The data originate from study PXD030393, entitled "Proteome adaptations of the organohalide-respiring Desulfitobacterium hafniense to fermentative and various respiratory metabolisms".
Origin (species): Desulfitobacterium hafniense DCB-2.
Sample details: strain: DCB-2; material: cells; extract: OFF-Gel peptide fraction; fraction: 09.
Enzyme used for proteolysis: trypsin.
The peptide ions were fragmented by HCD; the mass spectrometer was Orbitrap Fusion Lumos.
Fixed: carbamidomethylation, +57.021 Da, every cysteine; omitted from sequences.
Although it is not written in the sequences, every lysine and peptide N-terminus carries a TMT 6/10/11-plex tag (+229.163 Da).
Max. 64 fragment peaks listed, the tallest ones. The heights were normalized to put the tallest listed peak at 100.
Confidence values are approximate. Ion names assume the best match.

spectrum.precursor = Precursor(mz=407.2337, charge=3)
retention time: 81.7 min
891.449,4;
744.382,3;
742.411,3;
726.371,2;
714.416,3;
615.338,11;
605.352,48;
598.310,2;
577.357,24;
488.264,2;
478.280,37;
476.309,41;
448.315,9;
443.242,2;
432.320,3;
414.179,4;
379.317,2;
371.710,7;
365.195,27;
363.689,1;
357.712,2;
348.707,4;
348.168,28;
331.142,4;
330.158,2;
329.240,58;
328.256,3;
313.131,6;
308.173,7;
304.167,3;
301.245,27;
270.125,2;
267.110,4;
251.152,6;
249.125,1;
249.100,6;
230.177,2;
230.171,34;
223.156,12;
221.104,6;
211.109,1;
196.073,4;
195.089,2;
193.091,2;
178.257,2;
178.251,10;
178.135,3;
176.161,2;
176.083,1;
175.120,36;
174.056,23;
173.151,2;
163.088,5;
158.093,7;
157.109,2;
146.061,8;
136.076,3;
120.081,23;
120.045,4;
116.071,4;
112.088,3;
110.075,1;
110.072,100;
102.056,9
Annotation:
175.12 y1 +R
365.20 y2 +W(+3.99)
478.28 y3 +I
615.34 y4 +H
308.17 y4^2+
744.38 y5 +E
891.45 y6 +F
329.24 b1 +V
476.31 b2 +F
605.35 b3 +E
742.41 b4 +H
371.71 b4^2+
157.11 y1-H2O
158.09 y1-NH3
348.17 y2-NH3
598.31 y4-NH3
726.37 y5-H2O
363.69 y5-H2O^2+
301.25 a1
448.32 a2
577.36 a3
714.42 a4
223.16 int(HI-CO)
249.10 int(EH-H2O)
251.15 int(HI)
267.11 int(EH)
304.17 int(IW(+3.99))
414.18 int(FEH)
102.06 immonium E
110.07 immonium H
112.09 immonium R-NH3
120.08 immonium F
230.17 tag ion
Suggested sequence: VFEHIW(+3.99)R
Estimated probability: 90%
PTMs: oxidation to kynurenine on W6 | Formula: C55[13C]4H87N14[15N]O13 | Monoisotopic mass: 1218.6712 Da | Bonds covered: 6 of 6 | Source protein: GTP-binding protein (Dhaf_4096, B8FTL3) | Protein positions: 168-174 | Precursor neutral mass: 1218.679 Da | Order not shown by the fragments: none